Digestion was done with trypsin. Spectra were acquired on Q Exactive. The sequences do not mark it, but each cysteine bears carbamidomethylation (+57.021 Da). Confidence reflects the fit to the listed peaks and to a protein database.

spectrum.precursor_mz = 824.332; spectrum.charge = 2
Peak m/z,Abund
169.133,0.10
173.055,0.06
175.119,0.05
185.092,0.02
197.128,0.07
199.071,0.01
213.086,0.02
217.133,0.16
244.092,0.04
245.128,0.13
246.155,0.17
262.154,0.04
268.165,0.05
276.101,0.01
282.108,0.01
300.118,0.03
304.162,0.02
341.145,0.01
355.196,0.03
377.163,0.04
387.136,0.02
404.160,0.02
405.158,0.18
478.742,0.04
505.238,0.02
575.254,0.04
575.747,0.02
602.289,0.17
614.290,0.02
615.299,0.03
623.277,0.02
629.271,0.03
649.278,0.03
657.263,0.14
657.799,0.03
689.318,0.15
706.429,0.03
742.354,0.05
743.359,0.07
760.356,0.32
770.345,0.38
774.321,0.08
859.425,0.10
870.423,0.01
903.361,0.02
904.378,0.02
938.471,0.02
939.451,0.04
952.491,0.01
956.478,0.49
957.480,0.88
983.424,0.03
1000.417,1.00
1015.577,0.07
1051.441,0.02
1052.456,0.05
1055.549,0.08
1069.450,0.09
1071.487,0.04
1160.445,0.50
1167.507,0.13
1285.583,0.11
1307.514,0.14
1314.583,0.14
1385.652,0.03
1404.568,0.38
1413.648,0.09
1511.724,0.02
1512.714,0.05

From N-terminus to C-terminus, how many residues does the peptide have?
The peptide is 13 residues long.

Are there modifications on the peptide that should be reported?
No, nothing to report.

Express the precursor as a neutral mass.
M = (m/z − 1.00728) × 2 = 1646.649 Da.

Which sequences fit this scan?
DGAPFCPECYFER
Certainty: near certain

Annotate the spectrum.
173.06: b2 | 175.12: y1 | 244.09: b3 | 304.16: y2 | 341.15: b4 | 405.16: int. PFC | 614.29: y4 | 774.32: y5 | 903.36: y6 | 1000.42: y7 | 1160.45: y8 | 1307.51: y9 | 1404.57: y10